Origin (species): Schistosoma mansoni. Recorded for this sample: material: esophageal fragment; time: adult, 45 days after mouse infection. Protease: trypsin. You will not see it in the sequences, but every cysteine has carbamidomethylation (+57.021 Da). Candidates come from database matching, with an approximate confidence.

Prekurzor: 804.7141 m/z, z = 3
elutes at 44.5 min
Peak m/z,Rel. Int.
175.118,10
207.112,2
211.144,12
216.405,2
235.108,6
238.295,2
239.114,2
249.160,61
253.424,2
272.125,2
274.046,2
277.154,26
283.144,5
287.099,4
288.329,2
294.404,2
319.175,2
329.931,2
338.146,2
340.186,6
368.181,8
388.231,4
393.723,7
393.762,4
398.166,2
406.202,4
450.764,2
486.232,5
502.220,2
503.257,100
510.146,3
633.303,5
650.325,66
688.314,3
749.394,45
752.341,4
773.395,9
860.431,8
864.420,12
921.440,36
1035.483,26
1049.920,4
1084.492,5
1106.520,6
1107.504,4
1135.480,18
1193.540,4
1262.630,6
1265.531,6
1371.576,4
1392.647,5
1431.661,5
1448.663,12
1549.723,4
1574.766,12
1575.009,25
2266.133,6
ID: IYFNSTHTGPTSANGDVFPSSGR
Assignment confidence: secure
Formula: C105H154N30O36
Calculated monoisotopic mass: 2411.1142 Da
Mass error: +2.6 ppm
Share of listed intensity explained: 68%
Bond coverage: 13 of 22
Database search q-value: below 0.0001
Observed mass: 2411.120 Da
Stretches of unproven order: I1-Y2, F3-H7, G9-S12, S21-G22
Explained peaks: 175.118 y1; 239.114 int. TH; 249.160 a2; 272.125 int. GDV; 277.154 b2; 287.099 int. NGD; 319.175 y3; 406.202 y4; 486.232 y5-NH3; 503.257 y5; 633.303 y6-NH3; 650.325 y6; 749.394 y7; 864.420 y8; 921.440 y9; 1035.483 y10; 1106.520 y11; 1448.663 y15; 1549.723 y16